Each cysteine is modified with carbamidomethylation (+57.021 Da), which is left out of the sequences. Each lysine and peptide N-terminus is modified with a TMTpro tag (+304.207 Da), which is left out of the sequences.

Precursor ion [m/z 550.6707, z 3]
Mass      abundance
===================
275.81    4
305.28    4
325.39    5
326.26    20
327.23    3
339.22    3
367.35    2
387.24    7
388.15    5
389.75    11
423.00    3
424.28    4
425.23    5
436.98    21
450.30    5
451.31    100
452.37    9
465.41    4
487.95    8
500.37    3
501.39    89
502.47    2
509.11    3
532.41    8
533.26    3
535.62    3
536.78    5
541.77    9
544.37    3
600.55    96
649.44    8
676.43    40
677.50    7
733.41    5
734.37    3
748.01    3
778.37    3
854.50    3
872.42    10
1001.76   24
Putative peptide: ELEPVEVVK
Chance of being right: 98%
Modified residues: only the fixed ones
Molecular formula: C63[13C]14H130N12[15N]4O22
Monoisotopic mass: 1648.9897 Da
Explained intensity: 84%
Organism: Mus musculus
Neutral mass: 1648.990 Da
Annotated peaks:
451.31 y1
275.81 y2^2
649.44 y3
325.39 y3^2
778.37 y4
389.75 y4^2
487.95 y6^2
676.43 b3
387.24 b4^2
872.42 b5
436.98 b5^2
1001.76 b6
501.39 b6^2
600.55 b8^2
532.41 y2-H2O
854.50 b5-H2O
541.77 b7-H2O^2
452.37 y1+i
533.26 y2-H2O+i
677.50 b3+i

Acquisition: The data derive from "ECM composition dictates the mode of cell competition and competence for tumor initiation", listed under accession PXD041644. Sample: Mus musculus. Conditions of this sample: material: dermis. The digestion used trypsin. The mass spectrometer used was Orbitrap Fusion Lumos, with CID as the fragmentation method. The fragment scans are low resolution (about ±0.5 m/z).